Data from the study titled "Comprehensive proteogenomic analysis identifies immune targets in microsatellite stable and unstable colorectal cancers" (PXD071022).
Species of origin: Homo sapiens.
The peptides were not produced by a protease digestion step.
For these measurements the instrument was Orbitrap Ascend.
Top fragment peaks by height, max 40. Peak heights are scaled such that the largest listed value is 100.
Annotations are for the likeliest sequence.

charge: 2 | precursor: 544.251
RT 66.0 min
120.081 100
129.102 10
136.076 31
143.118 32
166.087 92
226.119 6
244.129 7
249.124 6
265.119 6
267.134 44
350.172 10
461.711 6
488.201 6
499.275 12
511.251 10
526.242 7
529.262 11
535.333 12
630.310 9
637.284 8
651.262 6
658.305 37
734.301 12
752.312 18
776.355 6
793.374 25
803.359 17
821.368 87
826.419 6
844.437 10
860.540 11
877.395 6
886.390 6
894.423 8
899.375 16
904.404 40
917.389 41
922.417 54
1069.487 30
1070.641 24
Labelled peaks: {"y1": 166.087, "y2": 267.134, "y7": 917.389, "b5": 529.262, "b6": 658.305, "b7": 821.368, "b8": 922.417, "b8^2+": 461.711, "y2-18": 249.124, "y7-18": 899.375, "b5-18": 511.251, "b7-18": 803.359, "b8-18": 904.404, "a2": 143.118, "a6": 630.310, "a7": 793.374, "a8": 894.423, "internal DK": 244.129, "internal YT": 265.119, "internal DKDE": 488.201, "Imm-F": 120.081, "Imm-Y": 136.076}
First choice: GLDKDEYTF
Probability correct: 99%
Other contenders: -
Mods: none
Formula: C49H70N10O18
Cleavages seen: 5 of 8
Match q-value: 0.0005
From protein: DNA topoisomerase 2-beta (TOP2B, Q02880)
Residues: 1415-1423
Neutral mass: 1086.487 Da
Order taken from the database: G1-L2, D3-D5